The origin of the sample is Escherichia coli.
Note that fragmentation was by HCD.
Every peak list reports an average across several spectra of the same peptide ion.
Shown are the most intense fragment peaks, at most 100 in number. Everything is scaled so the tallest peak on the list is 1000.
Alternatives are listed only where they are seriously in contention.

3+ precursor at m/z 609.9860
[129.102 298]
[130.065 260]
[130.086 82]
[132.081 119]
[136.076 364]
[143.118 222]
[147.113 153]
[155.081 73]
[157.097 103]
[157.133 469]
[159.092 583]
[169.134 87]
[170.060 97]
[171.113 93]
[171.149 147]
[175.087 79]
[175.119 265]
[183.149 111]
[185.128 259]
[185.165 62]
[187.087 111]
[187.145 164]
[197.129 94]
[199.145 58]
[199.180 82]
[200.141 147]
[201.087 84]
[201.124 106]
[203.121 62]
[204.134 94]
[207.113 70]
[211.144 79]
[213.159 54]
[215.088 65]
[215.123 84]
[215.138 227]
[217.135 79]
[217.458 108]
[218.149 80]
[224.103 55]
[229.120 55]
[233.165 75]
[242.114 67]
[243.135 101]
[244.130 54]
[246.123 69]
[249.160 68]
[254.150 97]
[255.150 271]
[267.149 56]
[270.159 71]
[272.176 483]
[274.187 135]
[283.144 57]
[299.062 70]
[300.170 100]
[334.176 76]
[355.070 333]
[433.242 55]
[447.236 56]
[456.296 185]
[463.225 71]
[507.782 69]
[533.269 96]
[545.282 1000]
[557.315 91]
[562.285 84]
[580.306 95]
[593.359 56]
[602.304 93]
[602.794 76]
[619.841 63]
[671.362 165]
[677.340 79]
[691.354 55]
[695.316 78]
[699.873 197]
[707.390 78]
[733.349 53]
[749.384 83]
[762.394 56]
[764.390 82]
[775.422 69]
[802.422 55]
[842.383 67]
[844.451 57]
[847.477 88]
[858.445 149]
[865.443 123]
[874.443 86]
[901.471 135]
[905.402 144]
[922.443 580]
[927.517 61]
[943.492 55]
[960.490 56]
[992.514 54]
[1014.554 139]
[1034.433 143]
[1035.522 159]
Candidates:
1. VGSWGPMVLGHNHPAIR | 99%
Modifications: none
Chemical formula: C82H126N26O20S
Monoisotopic mass: 1826.9362 Da
Explained intensity: 19%
Organism: Escherichia coli
Fragment matches: 159.092: imm(W) | 129.102: a(2) | 175.119: y(1) | 699.873: y(13)++ | 456.296: y(4) | 671.362: y(12)++ | 1014.554: y(9) | 901.471: y(8) | 157.097: b(2) | 557.315: y(10)++ | 707.390: y(6) | 507.782: y(9)++ | 844.451: y(7) | 691.354: y(13)-NH3++ | 244.130: b(3)